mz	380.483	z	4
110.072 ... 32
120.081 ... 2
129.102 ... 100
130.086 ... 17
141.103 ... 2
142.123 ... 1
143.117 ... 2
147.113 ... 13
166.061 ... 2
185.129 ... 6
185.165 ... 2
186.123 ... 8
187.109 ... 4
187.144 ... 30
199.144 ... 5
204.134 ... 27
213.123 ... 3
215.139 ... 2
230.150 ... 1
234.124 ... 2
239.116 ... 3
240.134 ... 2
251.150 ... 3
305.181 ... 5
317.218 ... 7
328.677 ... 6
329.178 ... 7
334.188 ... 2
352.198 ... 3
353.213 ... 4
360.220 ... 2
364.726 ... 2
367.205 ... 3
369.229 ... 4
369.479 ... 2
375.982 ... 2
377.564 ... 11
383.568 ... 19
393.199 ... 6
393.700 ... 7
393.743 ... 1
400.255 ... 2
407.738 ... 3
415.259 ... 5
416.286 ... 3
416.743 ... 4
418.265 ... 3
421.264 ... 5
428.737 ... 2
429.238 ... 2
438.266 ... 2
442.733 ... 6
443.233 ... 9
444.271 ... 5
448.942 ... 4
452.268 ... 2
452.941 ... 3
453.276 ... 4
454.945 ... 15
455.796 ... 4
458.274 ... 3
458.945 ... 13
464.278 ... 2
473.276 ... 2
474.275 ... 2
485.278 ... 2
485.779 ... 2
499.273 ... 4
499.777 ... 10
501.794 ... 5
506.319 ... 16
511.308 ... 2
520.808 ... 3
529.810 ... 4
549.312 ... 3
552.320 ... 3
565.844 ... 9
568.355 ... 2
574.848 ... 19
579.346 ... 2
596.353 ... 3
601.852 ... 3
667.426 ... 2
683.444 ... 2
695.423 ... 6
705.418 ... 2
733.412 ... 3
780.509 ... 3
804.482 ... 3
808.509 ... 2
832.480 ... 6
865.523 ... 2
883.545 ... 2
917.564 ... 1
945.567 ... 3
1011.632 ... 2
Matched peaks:
147.113 → y1 +K
204.134 → y2 +G
317.218 → y3 +I
416.286 → y4 +V
683.444 → y7 +PGI
455.796 → y9++ +AR
1011.632 → y10 +T
506.319 → y10++
574.848 → y11++ +H
383.568 → y11+++
421.264 → y12+++ +I
454.945 → y13+++ +T
552.320 → b10++
601.852 → b11++ +V
458.274 → b13+++ +IG
130.086 → y1-NH3
186.123 → y2-H2O
187.109 → y2-NH3
565.844 → y11-H2O++
240.134 → b2-H2O
129.102 → a1
230.150 → a2
375.982 → p-H2O++++
187.144 → internal TI-CO
215.139 → internal TI
239.116 → internal HT
251.150 → internal IH
334.188 → internal TIH-H2O
352.198 → internal TIH
110.072 → immonium H
Assignment: [+57.0215]-VTIHTARPGIVIGK [probable]
Intensity explained: 60%

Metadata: The sample: method: data-dependent acquisition. Digest: trypsin. MS2 fragmentation method: HCD.